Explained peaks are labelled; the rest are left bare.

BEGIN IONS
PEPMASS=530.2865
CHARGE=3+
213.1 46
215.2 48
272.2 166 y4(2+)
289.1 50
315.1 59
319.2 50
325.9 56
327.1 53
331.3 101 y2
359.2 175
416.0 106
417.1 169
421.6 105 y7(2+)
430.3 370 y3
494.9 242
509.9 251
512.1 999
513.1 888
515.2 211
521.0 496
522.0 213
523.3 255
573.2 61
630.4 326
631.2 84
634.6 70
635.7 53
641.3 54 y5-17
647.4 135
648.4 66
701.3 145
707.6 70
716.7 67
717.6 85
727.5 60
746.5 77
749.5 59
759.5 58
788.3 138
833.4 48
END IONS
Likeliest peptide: VPSNYVSSPDLVRR (speculative, 30%); else none of these (fair, 70%)

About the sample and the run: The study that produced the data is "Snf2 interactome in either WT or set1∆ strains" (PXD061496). The analysed material came from Saccharomyces cerevisiae. Sample details: material: Snf2-GFP affinity purification; extract: GFP nanobody pull-down, in-gel trypsin digest. Digestion: trypsin. The experiment used Orbitrap Fusion as its mass spectrometer. Low-resolution MS/MS; allow 0.5 m/z on fragment masses.